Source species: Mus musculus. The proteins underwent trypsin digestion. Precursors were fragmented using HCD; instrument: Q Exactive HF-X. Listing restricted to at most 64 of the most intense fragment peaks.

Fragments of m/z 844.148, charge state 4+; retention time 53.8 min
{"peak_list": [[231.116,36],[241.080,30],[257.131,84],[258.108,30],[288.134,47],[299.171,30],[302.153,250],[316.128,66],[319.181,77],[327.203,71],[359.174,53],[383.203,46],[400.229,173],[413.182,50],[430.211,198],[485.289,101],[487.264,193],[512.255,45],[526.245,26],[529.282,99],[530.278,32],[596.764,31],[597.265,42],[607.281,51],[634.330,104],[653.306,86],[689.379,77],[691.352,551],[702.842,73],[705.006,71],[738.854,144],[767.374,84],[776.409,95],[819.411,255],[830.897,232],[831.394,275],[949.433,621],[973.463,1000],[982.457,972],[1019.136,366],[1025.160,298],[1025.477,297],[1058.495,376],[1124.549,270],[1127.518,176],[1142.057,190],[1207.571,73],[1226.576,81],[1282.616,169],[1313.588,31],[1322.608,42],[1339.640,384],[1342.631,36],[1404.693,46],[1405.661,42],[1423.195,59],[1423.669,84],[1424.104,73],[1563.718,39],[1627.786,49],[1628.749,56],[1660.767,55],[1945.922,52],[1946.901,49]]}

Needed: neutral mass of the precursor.
3372.563 Da, from (m/z − 1.00728) × 4.

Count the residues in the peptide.
It has 32 residues.

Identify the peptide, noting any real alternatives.
AMVQVSDQTMHSIPTSPSHGSAAAYQGFSPQR [99%]

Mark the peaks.
int(MV) (231.116), b3 (302.153), int(VQV) (327.203), int(MVQ) (359.174), y3-NH3 (383.203), y3 (400.229), b4-NH3 (413.182), b4 (430.211), y4 (487.264), b5-NH3 (512.255), b5 (529.282), int(PTSPSH) (607.281), y5 (634.330), y6 (691.352), y14++ (738.854), y7 (819.411), y16++ (830.897), y16++ isotope (831.394), b18++ (949.433), y19++ (973.463), y10 (1124.549), y22++ (1142.057), y23++ (1207.571), y12 (1282.616), y13-NH3 (1322.608), y13 (1339.640), y15 (1563.718), y16 (1660.767), y19 (1945.922)

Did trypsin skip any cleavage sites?
No.

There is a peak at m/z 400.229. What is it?
The signal at m/z 400.229 corresponds to y3, namely the last 3 residues (PQR), charge 1+.

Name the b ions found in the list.
b3, b4, b5 and b18.

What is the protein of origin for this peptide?
Pleckstrin homology domain containing, family A member 5 (Plekha5, E9Q6H8), residues 535 to 566.